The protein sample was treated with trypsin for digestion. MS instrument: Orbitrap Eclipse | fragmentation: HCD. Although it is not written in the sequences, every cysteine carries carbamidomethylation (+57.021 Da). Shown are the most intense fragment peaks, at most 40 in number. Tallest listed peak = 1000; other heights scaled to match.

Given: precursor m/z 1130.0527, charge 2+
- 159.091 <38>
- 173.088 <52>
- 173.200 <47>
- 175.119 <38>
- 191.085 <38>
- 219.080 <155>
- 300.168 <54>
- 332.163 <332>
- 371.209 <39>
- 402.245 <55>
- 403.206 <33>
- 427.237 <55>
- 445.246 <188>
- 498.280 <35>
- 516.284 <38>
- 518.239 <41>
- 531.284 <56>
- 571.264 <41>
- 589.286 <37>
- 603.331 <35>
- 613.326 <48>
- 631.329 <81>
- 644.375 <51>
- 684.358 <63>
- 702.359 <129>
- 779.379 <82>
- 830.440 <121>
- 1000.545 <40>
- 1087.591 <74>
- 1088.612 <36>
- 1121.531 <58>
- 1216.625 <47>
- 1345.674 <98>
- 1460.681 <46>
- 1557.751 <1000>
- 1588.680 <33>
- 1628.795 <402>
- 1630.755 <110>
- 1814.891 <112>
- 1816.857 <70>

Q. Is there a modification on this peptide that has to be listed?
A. No.

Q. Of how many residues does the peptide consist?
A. It has 19 residues.

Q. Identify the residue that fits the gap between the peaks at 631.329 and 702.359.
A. Between the peaks lies a gap of 71.030, matching alanine (A), for which the residue mass is 71.037.

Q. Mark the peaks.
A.
175.119 → y1 +R
402.245 → y3 +QV
531.284 → y4 +E
644.375 → y5 +L
830.440 → y6 +W
1000.545 → y8 +GI
1087.591 → y9 +S
1216.625 → y10 +E
1345.674 → y11 +E
1460.681 → y12 +D
1557.751 → y13 +P
779.379 → y13^2+
1628.795 → y14 +A
1814.891 → y15 +W
219.080 → b2 +SM
332.163 → b3 +I
445.246 → b4 +L
631.329 → b5 +W
702.359 → b6 +A
427.237 → b4-H2O
613.326 → b5-H2O
684.358 → b6-H2O
191.085 → a2
603.331 → a5
1121.531 → parent-NH3^2+
300.168 → int LW
371.209 → int LWA
159.091 → W immonium

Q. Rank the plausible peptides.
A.
- SMILWAPDEESGIWLEQVR, probability 99%

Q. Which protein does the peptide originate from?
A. Elongator complex protein 2 (I79_007115, G3H9N7), residues 198 to 216 (shared; other genes: 1).